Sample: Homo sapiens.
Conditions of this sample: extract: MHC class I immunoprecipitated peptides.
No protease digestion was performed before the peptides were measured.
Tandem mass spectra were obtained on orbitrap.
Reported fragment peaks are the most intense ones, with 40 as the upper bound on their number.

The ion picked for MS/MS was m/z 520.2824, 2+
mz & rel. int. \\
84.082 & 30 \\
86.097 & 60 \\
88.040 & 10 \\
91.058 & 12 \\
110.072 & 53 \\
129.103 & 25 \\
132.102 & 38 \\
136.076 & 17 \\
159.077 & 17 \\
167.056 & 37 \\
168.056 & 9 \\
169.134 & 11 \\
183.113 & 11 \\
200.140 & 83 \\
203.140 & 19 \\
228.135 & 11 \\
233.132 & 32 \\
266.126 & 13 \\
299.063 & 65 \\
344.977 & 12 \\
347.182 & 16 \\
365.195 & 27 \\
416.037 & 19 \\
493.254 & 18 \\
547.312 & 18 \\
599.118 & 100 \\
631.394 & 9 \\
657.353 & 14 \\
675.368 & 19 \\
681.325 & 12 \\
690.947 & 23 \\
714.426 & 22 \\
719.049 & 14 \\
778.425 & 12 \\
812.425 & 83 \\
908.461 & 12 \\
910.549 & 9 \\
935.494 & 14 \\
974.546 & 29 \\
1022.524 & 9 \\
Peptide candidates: {"NLHQKESAL": "almost certain, 99%"}
PTMs: none
Precursor error: +4.3 ppm
Intensity explained: 51%
Backbone bonds with an ion: 5 of 8
Protein match: Nesprin-1 (SYNE1, Q8NF91)
Organism: Homo sapiens
Order not shown by the fragments: N1-L2, K5-S7
Fragment matches:
84.082	Imm-K-NH3
86.097	Imm-L/I
110.072	Imm-H
132.102	y1
159.077	internal-SA
200.140	a2
203.140	y2
228.135	b2
266.126	internal-HQ
347.182	b3-H2O
365.195	b3
493.254	b4
547.312	y5
657.353	y6-H2O
675.368	y6
812.425	y7
908.461	b8